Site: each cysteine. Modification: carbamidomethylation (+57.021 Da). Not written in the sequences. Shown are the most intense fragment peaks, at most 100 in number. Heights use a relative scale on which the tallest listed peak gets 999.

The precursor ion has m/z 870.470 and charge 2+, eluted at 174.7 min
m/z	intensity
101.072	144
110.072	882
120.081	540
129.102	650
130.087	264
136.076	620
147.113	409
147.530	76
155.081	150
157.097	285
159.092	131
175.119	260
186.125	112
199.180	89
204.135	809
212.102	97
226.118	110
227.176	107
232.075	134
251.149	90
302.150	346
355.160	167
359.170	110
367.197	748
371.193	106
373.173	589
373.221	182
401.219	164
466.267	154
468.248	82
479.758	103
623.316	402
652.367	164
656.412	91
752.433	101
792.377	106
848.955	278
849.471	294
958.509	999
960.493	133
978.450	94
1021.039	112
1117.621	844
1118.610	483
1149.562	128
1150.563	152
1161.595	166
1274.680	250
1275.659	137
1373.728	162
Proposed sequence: [+43.0058]-LTDLHPQIEALVYGK
Match confidence: 0.85
Elemental formula: C79H126N20O24; Theoretical neutral mass: 1738.9254 Da; Intensity explained: 59%; Cleavages seen: 8 of 14; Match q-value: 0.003; Source protein: Sucrose synthase (SHCRBa_008_B11_R_90, A0A059Q0B0); Location: 542-556
Labelled peaks: immonium H (110.072), y10 (1117.621), y2 (204.135), y3 (367.197), a1 (129.102), immonium Y (136.076), b3 (373.173), y1 (147.113), b5 (623.316), b1 (157.097), y1-NH3 (130.087), b11 (1274.680), b3-H2O (355.160), b10 (1161.595), PQIEAL internal (652.367), b12 (1373.728), y4 (466.267), immonium Q (101.072), y2-H2O (186.125), PQ internal (226.118), QIE internal (371.193), LH internal (251.149), b4-H2O (468.248)

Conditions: Proteolytic enzyme: trypsin. The experiment used Q Exactive as its mass spectrometer.